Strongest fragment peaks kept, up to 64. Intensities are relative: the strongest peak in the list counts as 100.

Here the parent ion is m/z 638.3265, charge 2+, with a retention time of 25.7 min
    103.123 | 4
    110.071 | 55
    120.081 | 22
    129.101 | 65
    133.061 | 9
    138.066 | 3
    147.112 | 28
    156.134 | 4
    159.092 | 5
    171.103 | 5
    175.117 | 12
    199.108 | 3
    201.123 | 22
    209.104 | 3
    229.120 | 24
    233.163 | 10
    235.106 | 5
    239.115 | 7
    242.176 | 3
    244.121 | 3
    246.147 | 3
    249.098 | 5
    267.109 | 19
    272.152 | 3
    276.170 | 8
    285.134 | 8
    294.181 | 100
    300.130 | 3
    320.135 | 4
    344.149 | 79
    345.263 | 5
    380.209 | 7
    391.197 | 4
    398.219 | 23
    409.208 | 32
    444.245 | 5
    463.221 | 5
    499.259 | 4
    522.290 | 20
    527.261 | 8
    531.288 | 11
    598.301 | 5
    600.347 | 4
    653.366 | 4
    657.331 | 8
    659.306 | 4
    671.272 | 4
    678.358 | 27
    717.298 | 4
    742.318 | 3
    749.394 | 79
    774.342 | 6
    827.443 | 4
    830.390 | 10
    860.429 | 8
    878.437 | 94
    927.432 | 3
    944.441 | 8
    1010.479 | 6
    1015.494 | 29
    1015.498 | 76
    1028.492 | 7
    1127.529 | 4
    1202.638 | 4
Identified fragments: H immonium at 110.071 | F immonium at 120.081 | y1 at 175.117 | a2 at 233.163 | b3-H2O at 380.209 | b3 at 398.219 | b4 at 527.261 | y5 at 531.288 | b5 at 598.301 | y6 at 678.358 | y7 at 749.394 | y8-H2O at 860.429 | y8 at 878.437 | y9 at 1015.494
Match: LFHEAFADAVR, probability 99%
Modifications: none
Elemental formula: C59H86N16O16
Theoretical neutral mass: 1274.6408 Da
Precursor mass error: -1.8 ppm
Intensity explained: 37%
Bonds covered: 6 of 10
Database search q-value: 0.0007
Residues the ladder does not order: L1-F2, A7-V10

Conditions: Proteins were digested with trypsin.